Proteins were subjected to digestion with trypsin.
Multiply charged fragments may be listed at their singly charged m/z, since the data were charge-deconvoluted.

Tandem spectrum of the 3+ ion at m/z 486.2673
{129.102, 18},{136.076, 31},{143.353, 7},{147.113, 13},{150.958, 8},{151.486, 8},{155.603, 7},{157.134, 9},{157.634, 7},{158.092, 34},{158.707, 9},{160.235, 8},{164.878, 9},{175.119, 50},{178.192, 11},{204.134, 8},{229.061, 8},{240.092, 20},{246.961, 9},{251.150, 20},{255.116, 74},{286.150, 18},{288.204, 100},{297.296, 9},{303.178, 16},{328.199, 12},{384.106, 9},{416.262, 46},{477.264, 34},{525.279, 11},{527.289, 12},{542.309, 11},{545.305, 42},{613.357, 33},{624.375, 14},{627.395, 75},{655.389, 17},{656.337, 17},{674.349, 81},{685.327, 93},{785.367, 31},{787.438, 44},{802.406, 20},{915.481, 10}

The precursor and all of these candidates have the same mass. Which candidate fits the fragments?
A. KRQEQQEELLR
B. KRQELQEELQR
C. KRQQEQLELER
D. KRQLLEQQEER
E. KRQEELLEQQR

Answer: B
b and y ions matched in the spectrum: 5 for A, 9 for B, 2 for C, 1 for D and 4 for E.

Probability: 0.99
What each peak is: [(158.092, "y1-NH3+"), (175.119, "y1+"), (286.150, "y2-NH3+"), (303.178, "y2+"), (328.199, "b5++"), (416.262, "y3+"), (525.279, "b4-NH3+"), (542.309, "b4+"), (545.305, "y4+"), (627.395, "a5+"), (655.389, "b5+"), (656.337, "y5-H2O+"), (674.349, "y5+"), (802.406, "y6+")]